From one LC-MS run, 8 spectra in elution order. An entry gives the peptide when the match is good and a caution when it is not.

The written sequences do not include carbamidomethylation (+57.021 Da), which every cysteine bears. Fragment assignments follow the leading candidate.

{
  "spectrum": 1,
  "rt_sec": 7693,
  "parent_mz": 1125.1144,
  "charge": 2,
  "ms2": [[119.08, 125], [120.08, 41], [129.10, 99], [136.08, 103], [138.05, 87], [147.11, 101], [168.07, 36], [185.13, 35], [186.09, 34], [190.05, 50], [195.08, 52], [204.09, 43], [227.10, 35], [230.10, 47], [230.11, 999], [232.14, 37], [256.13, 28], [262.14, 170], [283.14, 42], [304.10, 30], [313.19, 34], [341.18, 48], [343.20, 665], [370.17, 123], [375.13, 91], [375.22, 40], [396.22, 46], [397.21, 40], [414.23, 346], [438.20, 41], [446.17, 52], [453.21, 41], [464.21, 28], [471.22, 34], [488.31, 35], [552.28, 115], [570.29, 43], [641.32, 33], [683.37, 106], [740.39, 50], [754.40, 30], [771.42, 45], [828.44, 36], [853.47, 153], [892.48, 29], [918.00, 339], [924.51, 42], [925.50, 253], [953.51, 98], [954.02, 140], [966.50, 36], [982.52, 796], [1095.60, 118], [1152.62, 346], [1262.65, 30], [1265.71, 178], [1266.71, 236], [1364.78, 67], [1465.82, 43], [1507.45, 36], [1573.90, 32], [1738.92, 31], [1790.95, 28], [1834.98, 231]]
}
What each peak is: 147.11 -> y1; 262.14 -> y2; 375.22 -> y3; 488.31 -> y4; 771.42 -> y7; 828.44 -> y8; 925.50 -> y9; 982.52 -> y10; 1095.60 -> y11; 1152.62 -> y12; 1265.71 -> y13; 1364.78 -> y14; 1465.82 -> y15; 1834.98 -> y19; 918.00 -> y19 2+; 953.51 -> y20 2+; 230.11 -> b2; 343.20 -> b3; 414.23 -> b4; 1266.71 -> b13; 129.10 -> y1-H2O; 396.22 -> b4-H2O; 397.21 -> b4-NH3; 185.13 -> int. IA; 313.19 -> int. QIA; 370.17 -> int. PGSQ; 438.20 -> int. PGPAD; 471.22 -> int. PGSQT; 570.29 -> int. PGSQTV; 954.02 -> y20 2+ M+1
ID: TQIAPGSQTVLGIGPGPADLIDK with an M+1 precursor
Match confidence: probable, 90%

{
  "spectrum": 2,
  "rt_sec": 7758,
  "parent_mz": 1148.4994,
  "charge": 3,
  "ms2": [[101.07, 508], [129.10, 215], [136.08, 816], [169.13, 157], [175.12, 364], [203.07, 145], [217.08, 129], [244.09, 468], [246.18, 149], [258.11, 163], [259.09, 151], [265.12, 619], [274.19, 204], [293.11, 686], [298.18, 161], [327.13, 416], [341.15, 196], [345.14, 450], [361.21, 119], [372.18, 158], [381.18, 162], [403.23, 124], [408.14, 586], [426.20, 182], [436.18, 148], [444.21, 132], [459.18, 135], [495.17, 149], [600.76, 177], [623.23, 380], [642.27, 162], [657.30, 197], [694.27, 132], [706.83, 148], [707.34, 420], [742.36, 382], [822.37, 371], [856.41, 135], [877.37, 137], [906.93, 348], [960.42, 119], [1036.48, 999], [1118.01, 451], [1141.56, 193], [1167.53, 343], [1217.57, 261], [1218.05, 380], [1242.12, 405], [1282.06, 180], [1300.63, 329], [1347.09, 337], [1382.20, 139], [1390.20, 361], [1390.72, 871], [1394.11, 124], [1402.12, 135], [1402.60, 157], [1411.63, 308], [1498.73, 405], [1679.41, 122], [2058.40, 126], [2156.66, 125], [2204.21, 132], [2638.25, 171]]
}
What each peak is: 436.18 -> y3; 694.27 -> y5; 822.37 -> y6; 1167.53 -> y9; 906.93 -> y14 2+; 1118.01 -> y18 2+; 1217.57 -> y20 2+; 1282.06 -> y21 2+; 293.11 -> b2; 408.14 -> b3; 495.17 -> b4; 623.23 -> b5; 129.10 -> y1-H2O; 1402.12 -> y23-NH3 2+; 265.12 -> a2; 459.18 -> int. DSQQ; 101.07 -> Q immonium; 136.08 -> Y immonium
ID: YEDSQQEEAQYGAMFQEQLMTLKEECEK with an M+1 precursor
Match confidence: probable, 90%

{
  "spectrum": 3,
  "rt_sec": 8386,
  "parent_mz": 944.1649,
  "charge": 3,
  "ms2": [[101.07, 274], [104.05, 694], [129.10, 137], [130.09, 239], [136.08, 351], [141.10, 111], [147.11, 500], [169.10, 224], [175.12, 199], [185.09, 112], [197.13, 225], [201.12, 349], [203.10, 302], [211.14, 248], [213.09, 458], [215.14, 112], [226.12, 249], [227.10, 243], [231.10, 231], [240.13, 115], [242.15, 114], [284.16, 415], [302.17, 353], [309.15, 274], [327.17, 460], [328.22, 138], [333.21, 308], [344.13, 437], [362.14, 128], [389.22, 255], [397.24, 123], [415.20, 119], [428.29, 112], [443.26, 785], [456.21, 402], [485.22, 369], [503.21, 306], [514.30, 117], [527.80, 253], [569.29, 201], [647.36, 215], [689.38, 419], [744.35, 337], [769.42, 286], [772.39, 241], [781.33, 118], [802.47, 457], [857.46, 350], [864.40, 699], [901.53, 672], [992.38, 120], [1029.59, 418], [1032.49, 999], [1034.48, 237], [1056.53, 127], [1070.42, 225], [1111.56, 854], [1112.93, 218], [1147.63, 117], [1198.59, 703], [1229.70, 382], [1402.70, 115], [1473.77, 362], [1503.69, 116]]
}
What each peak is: 147.11 -> y1; 333.21 -> y3; 689.38 -> y6; 802.47 -> y7; 901.53 -> y8; 1029.59 -> y9; 1229.70 -> y11; 197.13 -> b2; 485.22 -> b5; 864.40 -> b9; 1032.49 -> b11; 129.10 -> y1-H2O; 130.09 -> y1-NH3; 443.26 -> y4-H2O; 226.12 -> int. PAG; 309.15 -> int. PTQ-H2O; 327.17 -> int. PTQ; 456.21 -> int. PTQE; 569.29 -> int. PTQEL; 101.07 -> Q immonium
ID: VPAGCPGPQPAPTQELSLQVLDLQSVK with an M+1 precursor
Match confidence: probable, 90%

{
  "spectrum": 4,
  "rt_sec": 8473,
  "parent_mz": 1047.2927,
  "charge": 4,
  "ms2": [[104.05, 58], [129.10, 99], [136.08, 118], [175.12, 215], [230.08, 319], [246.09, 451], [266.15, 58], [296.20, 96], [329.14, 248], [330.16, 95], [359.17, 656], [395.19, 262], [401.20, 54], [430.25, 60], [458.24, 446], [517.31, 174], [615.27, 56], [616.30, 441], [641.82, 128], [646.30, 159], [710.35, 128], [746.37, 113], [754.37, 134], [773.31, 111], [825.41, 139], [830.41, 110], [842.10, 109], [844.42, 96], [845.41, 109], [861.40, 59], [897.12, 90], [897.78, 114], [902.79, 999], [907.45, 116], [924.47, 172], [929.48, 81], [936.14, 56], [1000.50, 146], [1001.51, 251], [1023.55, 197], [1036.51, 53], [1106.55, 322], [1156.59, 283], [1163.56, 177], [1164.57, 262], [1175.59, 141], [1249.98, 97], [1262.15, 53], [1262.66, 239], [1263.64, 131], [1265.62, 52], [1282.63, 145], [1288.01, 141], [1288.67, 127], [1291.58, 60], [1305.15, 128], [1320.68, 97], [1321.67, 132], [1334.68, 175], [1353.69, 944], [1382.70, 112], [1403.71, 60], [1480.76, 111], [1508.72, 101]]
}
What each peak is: 175.12 -> y1; 517.31 -> y5; 746.37 -> y7; 861.40 -> y8; 1175.59 -> y11; 1288.67 -> y12; 1156.59 -> y22 2+; 1305.15 -> y25 2+; 1353.69 -> y26 2+; 902.79 -> y26 3+; 246.09 -> b2; 359.17 -> b3; 458.24 -> b4; 1282.63 -> b12; 1480.76 -> b14; 1265.62 -> b12-NH3; 430.25 -> a4; 230.08 -> int. ND; 266.15 -> int. PPA; 296.20 -> int. VVP; 395.19 -> int. PPAE; 104.05 -> M immonium
ID: MNIVPIVNTNDAVVPPAEPNSDLQGVNVISVKDNDSLAAR
Match confidence: probable, 90%

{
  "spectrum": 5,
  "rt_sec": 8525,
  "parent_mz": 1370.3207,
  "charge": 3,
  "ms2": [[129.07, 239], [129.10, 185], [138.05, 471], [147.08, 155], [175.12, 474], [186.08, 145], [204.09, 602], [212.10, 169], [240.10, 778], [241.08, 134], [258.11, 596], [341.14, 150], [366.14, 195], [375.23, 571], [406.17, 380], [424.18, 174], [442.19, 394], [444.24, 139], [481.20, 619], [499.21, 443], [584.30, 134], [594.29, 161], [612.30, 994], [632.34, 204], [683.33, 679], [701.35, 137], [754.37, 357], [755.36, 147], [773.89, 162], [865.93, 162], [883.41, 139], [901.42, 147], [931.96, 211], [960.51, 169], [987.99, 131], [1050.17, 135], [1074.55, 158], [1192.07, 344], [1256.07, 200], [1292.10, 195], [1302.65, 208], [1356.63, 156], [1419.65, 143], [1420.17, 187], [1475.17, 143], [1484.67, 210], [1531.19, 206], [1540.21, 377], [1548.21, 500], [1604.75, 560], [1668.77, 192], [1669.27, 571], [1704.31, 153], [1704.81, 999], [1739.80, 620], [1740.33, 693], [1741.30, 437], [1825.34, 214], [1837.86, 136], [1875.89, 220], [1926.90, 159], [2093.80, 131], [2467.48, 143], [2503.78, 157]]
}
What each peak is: 175.12 -> y1; 375.23 -> y3; 632.34 -> y5; 960.51 -> y8; 1074.55 -> y9; 1302.65 -> y11; 865.93 -> y15 2+; 987.99 -> y17 2+; 1256.07 -> y21 2+; 1419.65 -> y24 2+; 1548.21 -> y26 2+; 1604.75 -> y27 2+; 1669.27 -> y28 2+; 1704.81 -> y29 2+; 1740.33 -> y30 2+; 1825.34 -> y32 2+; 1875.89 -> y33 2+; 258.11 -> b2; 701.35 -> b7; 901.42 -> b9; 1475.17 -> y25-NH3 2+; 240.10 -> b2-H2O; 241.08 -> b2-NH3; 341.14 -> b3-H2O; 442.19 -> b4-H2O; 499.21 -> b5-H2O; 612.30 -> b6-H2O; 683.33 -> b7-H2O; 754.37 -> b8-H2O; 755.36 -> b8-NH3; 883.41 -> b9-H2O
ID: EQTTGLAAELQ[Deamidated]QQQAEYEDLMGQKDDLNSQLQESLR
Match confidence: outside chance, 25%
Close rivals: EQTTGLAAELQQ[Deamidated]QQAEYEDLMGQKDDLNSQLQESLR (outside chance, 25%); EQTTGLAAELQQQ[Deamidated]QAEYEDLMGQKDDLNSQLQESLR (outside chance, 15%); EQTTGLAAELQQQQ[Deamidated]AEYEDLMGQKDDLNSQLQESLR (outside chance, 10%)

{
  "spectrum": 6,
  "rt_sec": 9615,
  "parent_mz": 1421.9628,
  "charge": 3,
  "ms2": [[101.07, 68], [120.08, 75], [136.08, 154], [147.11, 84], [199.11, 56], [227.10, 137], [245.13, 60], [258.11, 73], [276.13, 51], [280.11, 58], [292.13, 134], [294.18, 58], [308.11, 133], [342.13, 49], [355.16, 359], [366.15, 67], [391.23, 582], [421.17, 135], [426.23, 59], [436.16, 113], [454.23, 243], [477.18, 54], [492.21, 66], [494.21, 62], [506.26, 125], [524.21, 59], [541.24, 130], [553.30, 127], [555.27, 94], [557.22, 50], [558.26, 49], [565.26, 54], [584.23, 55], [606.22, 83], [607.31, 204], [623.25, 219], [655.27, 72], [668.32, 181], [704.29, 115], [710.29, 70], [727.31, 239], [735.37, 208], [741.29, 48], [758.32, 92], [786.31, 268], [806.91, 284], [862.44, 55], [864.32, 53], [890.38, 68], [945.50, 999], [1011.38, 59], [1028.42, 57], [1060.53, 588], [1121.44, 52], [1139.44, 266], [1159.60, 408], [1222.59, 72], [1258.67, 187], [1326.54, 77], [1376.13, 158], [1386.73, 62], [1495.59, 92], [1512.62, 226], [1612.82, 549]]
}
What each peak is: 147.11 -> y1; 294.18 -> y2; 391.23 -> y3; 506.26 -> y4; 607.31 -> y5; 735.37 -> y6; 945.50 -> y8; 1060.53 -> y9; 1159.60 -> y10; 1258.67 -> y11; 1386.73 -> y12; 1612.82 -> y14; 806.91 -> y14 2+; 1376.13 -> y23 2+; 366.15 -> b3; 494.21 -> b4; 623.25 -> b5; 786.31 -> b6; 1326.54 -> b11; 1512.62 -> b12; 477.18 -> b4-NH3; 606.22 -> b5-NH3; 1495.59 -> b12-NH3; 758.32 -> a6; 199.11 -> int. PE-CO; 227.10 -> int. PE; 245.13 -> int. PF; 258.11 -> int. QE; 276.13 -> int. FQ; 280.11 -> int. FC-CO; 292.13 -> int. YQ; 308.11 -> int. FC; 342.13 -> int. PED; 355.16 -> int. QPE; 421.17 -> int. YQE; 436.16 -> int. CFQ; 454.23 -> int. PEQV; 492.21 -> int. AYQE; 541.24 -> int. PNSQN; 553.30 -> int. PEQVV; 555.27 -> int. PIQTD; 557.22 -> int. PEDTN; 584.23 -> int. YQEY; 668.32 -> int. PEQVVD; 704.29 -> int. PEDTNF; 727.31 -> int. PNSQNW; 101.07 -> Q immonium; 120.08 -> F immonium; 136.08 -> Y immonium
ID: MAYQEYPNSQNWPEDTNFCFQPEQVVDPIQTDPFK with an M+1 precursor
Match confidence: probable, 90%

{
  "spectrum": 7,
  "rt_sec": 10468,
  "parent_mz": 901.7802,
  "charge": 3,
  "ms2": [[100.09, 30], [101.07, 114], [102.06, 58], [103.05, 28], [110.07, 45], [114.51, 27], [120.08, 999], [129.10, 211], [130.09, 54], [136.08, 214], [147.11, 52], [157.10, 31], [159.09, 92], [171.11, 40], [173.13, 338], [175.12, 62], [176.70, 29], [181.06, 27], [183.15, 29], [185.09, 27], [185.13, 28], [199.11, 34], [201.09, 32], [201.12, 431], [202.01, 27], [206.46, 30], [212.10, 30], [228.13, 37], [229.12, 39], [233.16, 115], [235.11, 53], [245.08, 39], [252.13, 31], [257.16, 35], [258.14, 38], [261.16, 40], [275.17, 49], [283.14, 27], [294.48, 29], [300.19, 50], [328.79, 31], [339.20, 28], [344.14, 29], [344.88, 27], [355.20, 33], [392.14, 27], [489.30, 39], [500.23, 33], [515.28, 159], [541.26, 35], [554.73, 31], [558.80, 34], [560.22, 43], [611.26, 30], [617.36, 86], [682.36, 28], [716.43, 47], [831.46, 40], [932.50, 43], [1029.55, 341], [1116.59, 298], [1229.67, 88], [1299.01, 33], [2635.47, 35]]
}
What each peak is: 147.11 -> y1; 275.17 -> y2; 489.30 -> y4; 617.36 -> y5; 716.43 -> y6; 831.46 -> y7; 932.50 -> y8; 1029.55 -> y9; 515.28 -> y9 2+; 1116.59 -> y10; 558.80 -> y10 2+; 1229.67 -> y11; 201.12 -> b2; 300.19 -> b3; 129.10 -> y1-H2O; 130.09 -> y1-NH3; 257.16 -> y2-H2O; 258.14 -> y2-NH3; 173.13 -> a2; 157.10 -> int. SP-CO; 171.11 -> int. PT-CO; 185.09 -> int. SP; 199.11 -> int. PT; 228.13 -> int. VQ; 233.16 -> int. FL-CO; 235.11 -> int. FS; 245.08 -> int. DE; 261.16 -> int. FL; 344.14 -> int. VDE; 541.26 -> int. PTDVQ; 101.07 -> Q immonium; 102.06 -> E immonium; 120.08 -> F immonium
ID: TVVDESENFFSAFLSPTDVQTIQK with an M+1 precursor
Match confidence: probable, 90%

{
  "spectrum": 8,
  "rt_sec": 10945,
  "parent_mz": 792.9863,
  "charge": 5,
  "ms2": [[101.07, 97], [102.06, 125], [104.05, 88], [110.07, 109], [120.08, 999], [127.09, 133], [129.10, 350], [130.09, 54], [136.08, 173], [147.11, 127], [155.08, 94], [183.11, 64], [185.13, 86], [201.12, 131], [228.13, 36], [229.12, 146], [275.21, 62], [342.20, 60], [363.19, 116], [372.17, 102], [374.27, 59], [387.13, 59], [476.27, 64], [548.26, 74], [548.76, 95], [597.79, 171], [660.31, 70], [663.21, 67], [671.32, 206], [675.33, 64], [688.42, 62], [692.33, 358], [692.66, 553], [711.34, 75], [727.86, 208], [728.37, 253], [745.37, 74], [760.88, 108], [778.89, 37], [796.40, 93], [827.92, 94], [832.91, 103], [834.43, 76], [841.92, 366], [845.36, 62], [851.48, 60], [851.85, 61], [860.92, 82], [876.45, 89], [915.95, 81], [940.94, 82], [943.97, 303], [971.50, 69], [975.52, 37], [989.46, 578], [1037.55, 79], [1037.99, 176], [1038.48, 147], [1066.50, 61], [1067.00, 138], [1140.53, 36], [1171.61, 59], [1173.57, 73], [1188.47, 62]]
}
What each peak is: 147.11 -> y1; 275.21 -> y2; 374.27 -> y3; 971.50 -> y8; 1173.57 -> y10; 760.88 -> y13 2+; 796.40 -> y14 2+; 860.92 -> y15 2+; 940.94 -> y16 2+; 989.46 -> y17 2+; 1037.99 -> y18 2+; 692.33 -> y18 3+; 1066.50 -> y19 2+; 711.34 -> y19 3+; 372.17 -> b3; 845.36 -> b7; 548.26 -> b9 2+; 597.79 -> b10 2+; 671.32 -> b11 2+; 727.86 -> b12 2+; 841.92 -> b14 2+; 943.97 -> b16 2+; 129.10 -> y1-H2O; 130.09 -> y1-NH3; 832.91 -> b14-H2O 2+; 127.09 -> int. GP-CO; 155.08 -> int. GP; 185.13 -> int. AL; 201.12 -> int. DL-CO; 228.13 -> int. LN; 229.12 -> int. DL; 342.20 -> int. IEV; 387.13 -> int. PCE; 102.06 -> E immonium; 104.05 -> M immonium; 110.07 -> H immonium; 120.08 -> F immonium; 136.08 -> Y immonium; 548.76 -> b9 2+ M+1; 692.66 -> y18 3+ M+1; 728.37 -> b12 2+ M+1; 1067.00 -> y19 2+ M+1
ID: YAHLNMDLHVFIEVFGPPCEAYALMAHAMEEVKK
Match confidence: secure, 99%

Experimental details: Sample from Homo sapiens. Conditions of this sample: method: strong cation exchange fractionation; extract: strong cation exchange peptide fraction; fraction: SCX fraction 4. Digest: trypsin. Fragmentation mode: HCD.